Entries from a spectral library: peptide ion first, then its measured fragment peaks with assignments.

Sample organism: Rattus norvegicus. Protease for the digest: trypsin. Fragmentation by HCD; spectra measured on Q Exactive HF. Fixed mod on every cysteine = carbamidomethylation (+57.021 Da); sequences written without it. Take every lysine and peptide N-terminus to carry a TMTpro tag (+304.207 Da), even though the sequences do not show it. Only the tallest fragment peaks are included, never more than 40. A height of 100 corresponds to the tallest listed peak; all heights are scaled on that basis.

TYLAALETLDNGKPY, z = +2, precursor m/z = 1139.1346
136.0759 <9> "Imm-Y" | 175.1563 <6> | 179.1698 <6> | 230.1702 <54> | 232.1766 <7> |
233.1803 <20> | 279.1339 <12> "y2" | 304.0206 <26> | 304.0316 <24> | 305.2142 <100> "cleaved tag" |
323.2251 <7> | 362.2352 <12> | 362.2719 <7> | 378.2667 <19> "a1" | 388.2513 <11> |
388.2875 <63> | 406.2619 <83> "b1" | 418.2982 <11> | 451.3197 <20> | 490.3308 <14> "internal-GK" |
525.2988 <6> | 530.3616 <9> "internal-KP" | 541.3308 <24> "a2" | 551.3156 <18> "b2-H2O" | 569.3251 <75> "b2" |
604.3733 <19> "internal-NGK" | 654.4150 <33> "a3" | 682.4099 <74> "b3" | 691.4040 <6> | 711.4352 <8> "y3" |
719.3997 <10> "internal-DNGK" | 753.4466 <90> "b4" | 768.4568 <11> "y4" | 824.4833 <67> "b5" | 882.5015 <12> "y5" |
909.5697 <7> "a6" | 937.5684 <23> "b6" | 1066.6068 <11> "b7" | 1149.6437 <8> "b8-H2O" | 1167.6553 <8> "b8"
Reliability: 99%

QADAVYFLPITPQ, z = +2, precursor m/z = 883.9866
120.0810 <27> "Imm-F" | 136.0757 <30> "Imm-Y" | 147.0764 <35> "y1" | 153.1023 <3> | 171.1128 <4> "internal-AV" |
183.1492 <21> "internal-LP-CO" | 199.1077 <5> "internal-TP" | 201.1056 <4> | 211.1440 <18> "internal-LP" | 215.1389 <7> "internal-IT" |
227.1025 <9> "y2-NH3" | 229.1005 <5> | 230.1701 <6> | 244.1289 <100> "y2" | 268.1653 <3> |
294.1810 <4> "internal-PIT-H2O" | 305.2141 <6> "cleaved tag" | 312.1915 <13> "internal-PIT" | 323.2247 <3> | 345.1766 <13> "y3" |
345.6904 <5> | 395.2246 <4> | 405.2772 <3> "a1" | 433.2728 <17> "b1" | 441.1979 <4> |
451.3196 <7> | 504.3100 <6> "b2" | 548.3727 <5> | 591.3058 <6> | 619.3368 <35> "b3" |
662.3798 <4> "a4" | 690.3738 <47> "b4" | 704.3897 <7> | 761.4478 <8> "a5" | 789.4423 <59> "b5" |
835.4296 <3> | 924.5105 <6> "a6" | 952.5055 <33> "b6" | 1071.5789 <5> "a7" | 1099.5746 <12> "b7"
Reliability: 99%

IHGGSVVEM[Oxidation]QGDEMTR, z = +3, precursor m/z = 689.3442
158.0924 <24> "y1-NH3" | 175.1189 <89> "y1" | 230.1701 <35> | 233.1803 <11> | 246.1557 <11> |
278.1821 <35> "b2 2+" | 305.2141 <33> "cleaved tag" | 306.6926 <32> "b3 2+" | 335.2034 <49> "b4 2+" | 364.7219 <33> |
369.7141 <100> "b5-H2O 2+" | 375.1985 <31> | 378.7193 <72> "b5 2+" | 390.3031 <18> "a1" | 405.2508 <16> |
407.2065 <17> "y3" | 414.2560 <33> | 418.2980 <56> "b1" | 419.2482 <21> "b6-H2O 2+" | 428.2533 <10> "b6 2+" |
451.3195 <11> | 536.2495 <41> "y4" | 555.3569 <18> "b2" | 640.4023 <13> | 651.2759 <10> "y5" |
708.2985 <12> "y6" | 756.4320 <13> "b5" | 819.3289 <24> "y7-NH3" | 902.3664 <29> | 939.3832 <16> |
952.9454 <10> | 954.9532 <11> | 955.4515 <14> | 1048.4365 <17> "y9-CH4SO" | 1147.5054 <13> "y10-CH4SO" |
1217.5930 <11> | 1222.6099 <13> | 1744.7417 <12> | 1752.7686 <13> | 1754.7791 <12>
Reliability: 90%

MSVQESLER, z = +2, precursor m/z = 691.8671
158.0924 <15> "y1-NH3" | 173.1284 <7> | 175.1189 <100> "y1" | 209.7791 <10> | 230.1701 <20> |
233.1801 <7> | 258.1083 <12> "internal-QE" | 269.1243 <11> | 287.1347 <11> "y2-NH3" | 305.2142 <24> "cleaved tag" |
345.1400 <6> "internal-QES" | 345.2243 <26> | 388.2874 <8> | 408.2596 <10> "a1" | 436.2548 <19> "b1" |
451.3199 <9> | 504.2775 <45> "y4" | 523.2870 <25> "b2" | 594.3611 <6> "a3" | 622.3564 <25> "b3" |
750.4133 <15> "b4" | 849.5472 <6> | 860.4471 <7> "y7" | 879.4565 <8> "b5" | 947.4796 <10> "y8" |
966.4888 <9> "b6" | 1153.5635 <8> | 1204.5687 <11> | 1208.5786 <9> | 1209.5851 <10> |
1210.5846 <10> | 1221.5911 <30> | 1221.7251 <10> | 1222.5903 <49> | 1224.7382 <6> |
1225.6008 <35> | 1225.7377 <10> | 1226.6052 <44> | 1226.7410 <11> | 1227.6085 <45>
Reliability: 99%